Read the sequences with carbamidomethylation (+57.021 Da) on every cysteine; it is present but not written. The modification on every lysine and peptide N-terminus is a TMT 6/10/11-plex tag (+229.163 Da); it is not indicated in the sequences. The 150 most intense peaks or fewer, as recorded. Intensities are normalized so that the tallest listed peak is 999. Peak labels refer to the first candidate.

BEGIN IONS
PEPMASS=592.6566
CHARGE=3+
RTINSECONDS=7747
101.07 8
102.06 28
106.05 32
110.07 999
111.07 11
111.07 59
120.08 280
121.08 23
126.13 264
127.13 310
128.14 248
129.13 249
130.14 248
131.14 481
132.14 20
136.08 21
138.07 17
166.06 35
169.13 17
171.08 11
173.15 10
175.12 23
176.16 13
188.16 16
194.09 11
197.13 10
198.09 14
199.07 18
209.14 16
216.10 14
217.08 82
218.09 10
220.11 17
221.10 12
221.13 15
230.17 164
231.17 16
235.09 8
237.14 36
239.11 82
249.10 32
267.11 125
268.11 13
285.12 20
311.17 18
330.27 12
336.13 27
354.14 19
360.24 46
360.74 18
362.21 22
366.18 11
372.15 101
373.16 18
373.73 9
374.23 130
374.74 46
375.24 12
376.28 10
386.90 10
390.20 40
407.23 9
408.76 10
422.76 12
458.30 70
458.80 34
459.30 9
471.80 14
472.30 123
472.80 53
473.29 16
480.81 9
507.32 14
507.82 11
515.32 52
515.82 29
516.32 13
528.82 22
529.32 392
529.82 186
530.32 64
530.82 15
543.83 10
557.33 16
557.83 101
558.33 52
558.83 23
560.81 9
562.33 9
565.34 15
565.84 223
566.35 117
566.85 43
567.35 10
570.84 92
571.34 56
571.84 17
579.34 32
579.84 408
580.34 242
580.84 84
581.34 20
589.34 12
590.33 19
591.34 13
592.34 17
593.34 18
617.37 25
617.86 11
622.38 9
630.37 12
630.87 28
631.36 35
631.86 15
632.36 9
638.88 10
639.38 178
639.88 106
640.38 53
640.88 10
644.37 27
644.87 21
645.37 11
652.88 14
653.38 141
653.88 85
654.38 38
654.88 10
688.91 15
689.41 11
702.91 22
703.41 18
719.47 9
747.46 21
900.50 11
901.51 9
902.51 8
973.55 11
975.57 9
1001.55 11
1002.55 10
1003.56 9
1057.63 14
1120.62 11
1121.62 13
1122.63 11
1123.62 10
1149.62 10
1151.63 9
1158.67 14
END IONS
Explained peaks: 106.05 is y1 +S, 235.09 is y2 +E, 372.15 is y3 +H, 390.20 is b1 +C, 747.46 is b2 +K, 374.23 is b2^2, 422.76 is b3^2 +P, 472.30 is b4^2 +V, 1057.63 is b5 +N, 529.32 is b5^2, 1158.67 is b6 +T, 579.84 is b6^2, 653.38 is b7^2 +F, 702.91 is b8^2 +V, 217.08 is y2-H2O, 354.14 is y3-H2O, 570.84 is b6-H2O^2, 644.37 is b7-H2O^2, 362.21 is a1, 169.13 is internal PV-CO, 197.13 is internal PV, 198.09 is internal NT-H2O, 209.14 is internal VH-CO, 216.10 is internal NT, 237.14 is internal VH, 239.11 is internal HE-CO, 249.10 is internal HE-H2O, 267.11 is internal HE, 311.17 is internal PVN, 366.18 is internal VHE, 102.06 is imm. E, 110.07 is imm. H, 120.08 is imm. F, 230.17 is tag ion, 126.13 is tag reporter, 127.13 is tag reporter, 128.14 is tag reporter, 129.13 is tag reporter, 130.14 is tag reporter, 131.14 is tag reporter, 111.07 is imm. H iso1, 121.08 is imm. F iso1, 132.14 is tag reporter iso1, 218.09 is y2-H2O iso1, 231.17 is tag ion iso1, 268.11 is internal HE iso1, 373.16 is y3 iso1, 374.74 is b2^2 iso1, 375.24 is b2^2 iso2, 472.80 is b4^2 iso1, 473.29 is b4^2 iso2, 529.82 is b5^2 iso1, 530.32 is b5^2 iso2, 530.82 is b5^2 iso3, 571.34 is b6-H2O^2 iso1, 571.84 is b6-H2O^2 iso2, 580.34 is b6^2 iso1, 580.84 is b6^2 iso2, 581.34 is b6^2 iso3, 644.87 is b7-H2O^2 iso1, 645.37 is b7-H2O^2 iso2, 653.88 is b7^2 iso1, 654.38 is b7^2 iso2, 654.88 is b7^2 iso3, 703.41 is b8^2 iso1
Interpretation: CKPVNTFVHES, very strong
PTMs: only the fixed ones | Error: +2.1 ppm | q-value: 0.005 | Source protein: Ribonuclease pancreatic (RNASE1, P61823) | Location: 66-76 | Protein's organism: Bos taurus | Precursor neutral mass: 1774.948 Da

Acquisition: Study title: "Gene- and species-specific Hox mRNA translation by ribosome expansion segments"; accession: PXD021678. The sample was sourced from Mus musculus. Sample details: strain: C3H/10T1/2; material: cell lysate; extract: 4xS1m aptamer RNA pulldown, RNase A eluate. Proteins were proteolysed with trypsin. Fragmentation by HCD; spectra measured on LTQ Orbitrap Elite.